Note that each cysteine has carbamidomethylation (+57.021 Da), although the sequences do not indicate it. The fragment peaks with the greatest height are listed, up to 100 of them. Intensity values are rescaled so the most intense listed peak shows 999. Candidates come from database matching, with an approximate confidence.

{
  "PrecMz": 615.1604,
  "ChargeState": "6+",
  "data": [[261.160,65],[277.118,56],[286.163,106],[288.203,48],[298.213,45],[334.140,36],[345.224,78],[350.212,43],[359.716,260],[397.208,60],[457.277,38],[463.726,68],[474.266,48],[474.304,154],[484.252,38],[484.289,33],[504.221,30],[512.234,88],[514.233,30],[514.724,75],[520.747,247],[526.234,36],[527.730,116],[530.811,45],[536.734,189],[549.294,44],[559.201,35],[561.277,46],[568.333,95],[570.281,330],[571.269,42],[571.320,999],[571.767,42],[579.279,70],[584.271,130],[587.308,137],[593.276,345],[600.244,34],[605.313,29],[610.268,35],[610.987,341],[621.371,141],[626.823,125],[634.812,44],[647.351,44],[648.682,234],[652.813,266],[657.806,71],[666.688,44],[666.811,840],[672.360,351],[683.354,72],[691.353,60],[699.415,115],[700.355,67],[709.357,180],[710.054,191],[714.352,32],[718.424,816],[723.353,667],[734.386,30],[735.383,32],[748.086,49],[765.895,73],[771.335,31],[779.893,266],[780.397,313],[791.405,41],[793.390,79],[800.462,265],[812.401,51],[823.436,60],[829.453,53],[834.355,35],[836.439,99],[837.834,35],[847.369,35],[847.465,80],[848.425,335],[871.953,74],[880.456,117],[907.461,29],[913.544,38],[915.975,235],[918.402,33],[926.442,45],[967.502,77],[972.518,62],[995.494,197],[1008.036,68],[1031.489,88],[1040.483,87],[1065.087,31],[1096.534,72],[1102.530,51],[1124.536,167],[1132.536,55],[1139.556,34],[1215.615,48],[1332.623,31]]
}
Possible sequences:
  ISM(ox)DHPHHTLFIILALANANRDEFLTKPEVAR	98%
PTMs: oxidation on M3
Share of listed intensity explained: 56%
Cleavages seen: 19 of 31
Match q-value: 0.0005
Protein: Serine-protein kinase ATM (ATM, Q13315)
Organism: Homo sapiens
Observed mass: 3684.919 Da
Residues the ladder does not order: I1-H5, P6-H7, H8-T9, A19-E23, V30-R32
Explained peaks: 261.16 -> int LF | 277.12 -> int EF | 286.16 -> y5^2+ | 298.21 -> int ILA | 345.22 -> y3 | 350.21 -> y6^2+ | 397.21 -> int PEVA | 457.28 -> y8^2+ | 474.27 -> y4 | 527.73 -> b9-18^2+ | 530.81 -> y9^2+ | 536.73 -> b9^2+ | 549.29 -> y14^3+ | 571.32 -> y5 | 584.27 -> b10-18^2+ | 587.31 -> y15^3+ | 593.28 -> b10^2+ | 600.24 -> b5 | 610.99 -> y16^3+ | 648.68 -> y17^3+ | 657.81 -> b11-18^2+ | 666.81 -> b11^2+ | 672.36 -> y18^3+ | 699.42 -> y6 | 710.05 -> y19^3+ | 714.35 -> b12-18^2+ | 723.35 -> b12^2+ | 779.89 -> b13^2+ | 780.40 -> b13^2+ M+1 | 800.46 -> y7 | 823.44 -> y14^2+ | 834.36 -> b7 | 836.44 -> b14^2+ | 871.95 -> b15^2+ | 880.46 -> y15^2+ | 907.46 -> y16-17^2+ | 913.54 -> y8 | 915.98 -> y16^2+ | 972.52 -> y17^2+ | 1008.04 -> y18^2+ | 1332.62 -> b11

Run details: Source species: Homo sapiens. Crosslinking mass spectrometry of purified recombinant human MRE11-RAD50-NBS1 (MRN) complex bound to DNA in the presence of ATM, to support cryo-EM structural models of DNA end sensing. One crosslinked gel sample was injected twice with two stepped collision energy settings. The sample: material: purified recombinant MRN complex with ATM and DNA; strain: Expi293F (expression host); treatment: BS3 crosslinking with 80 bp dsDNA, ATP and ATM; extract: in-gel trypsin digest. The digestion used trypsin. What were the spectra measured on? Orbitrap Exploris 480. Processing: isotope clusters collapsed and converted to charge 1; other peaks left as measured.